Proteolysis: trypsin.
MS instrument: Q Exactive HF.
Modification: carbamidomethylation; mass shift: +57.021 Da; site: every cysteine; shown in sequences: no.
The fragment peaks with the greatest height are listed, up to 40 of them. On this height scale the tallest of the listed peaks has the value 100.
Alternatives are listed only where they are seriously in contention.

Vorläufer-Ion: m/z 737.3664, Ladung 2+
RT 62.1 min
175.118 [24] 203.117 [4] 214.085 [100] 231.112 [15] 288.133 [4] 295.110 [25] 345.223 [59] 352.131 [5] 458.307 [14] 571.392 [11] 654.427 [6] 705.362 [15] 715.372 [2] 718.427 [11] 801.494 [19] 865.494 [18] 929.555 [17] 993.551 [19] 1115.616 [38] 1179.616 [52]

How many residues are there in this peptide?
12 residues in total.

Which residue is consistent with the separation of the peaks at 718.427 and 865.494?
The step is 147.067; phenylalanine (F) has residue mass 147.068 and matches it.

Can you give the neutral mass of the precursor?
The calculation (m/z − 1.00728) × 2 returns 1472.718 Da.

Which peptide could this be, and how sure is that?
  FM(+15.99)GEQFM(+15.99)LIGIR: 99%

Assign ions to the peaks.
mz,ion
175.118,y1
231.112,b2-CH4SO
288.133,b3-CH4SO
295.110,b2
345.223,y3
352.131,b3
458.307,y4
571.392,y5
654.427,y6-CH4SO
705.362,p-CH4SO++
718.427,y6
801.494,y7-CH4SO
865.494,y7
929.555,y8-CH4SO
993.551,y8
1115.616,y10-CH4SO
1179.616,y10

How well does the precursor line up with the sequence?
Error +1.8 ppm vs. calculated m/z 737.3651.

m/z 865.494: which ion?
Ion y7 is the peak at m/z 865.494: the last 7 residues (FMLIGIR), charge 1+.

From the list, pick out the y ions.
y1, y3, y4, y5, y6, y7, y8 and y10.

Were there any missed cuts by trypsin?
Zero missed sites.